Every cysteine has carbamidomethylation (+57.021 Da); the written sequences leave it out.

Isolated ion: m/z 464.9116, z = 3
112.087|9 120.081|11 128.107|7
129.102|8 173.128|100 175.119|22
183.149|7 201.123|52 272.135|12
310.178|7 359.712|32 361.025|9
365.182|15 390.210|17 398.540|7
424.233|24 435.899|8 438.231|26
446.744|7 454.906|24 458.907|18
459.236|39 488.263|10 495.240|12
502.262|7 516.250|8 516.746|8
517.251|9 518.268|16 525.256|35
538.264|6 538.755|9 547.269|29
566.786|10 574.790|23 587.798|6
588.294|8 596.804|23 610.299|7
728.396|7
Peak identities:
112.087	imm. R-NH3
173.128	a2
175.119	y1
201.123	b2
272.135	y2-NH3
365.182	y9+++
390.210	y3
435.899	y11+++
458.907	prec-H2O+++
459.236	prec-NH3+++
518.268	y4
538.264	y9-H2O++
538.755	y9-NH3++
547.269	y9++
587.798	y10-H2O++
588.294	y10-NH3++
596.804	y10++
Plausible peptides: {"SLVPIVVEQTNR with a calcium ion in place of two protons (+37.947 Da) (unlocalised)": "40%", "another sequence or form": "60%"}

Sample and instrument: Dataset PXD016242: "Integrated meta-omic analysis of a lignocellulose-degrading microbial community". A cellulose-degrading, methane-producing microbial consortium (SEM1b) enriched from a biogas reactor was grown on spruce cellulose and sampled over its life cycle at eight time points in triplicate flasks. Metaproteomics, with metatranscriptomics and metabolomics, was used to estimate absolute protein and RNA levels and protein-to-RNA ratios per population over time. The proteins underwent trypsin digestion. For these measurements the instrument was Q Exactive and fragmentation was done by HCD.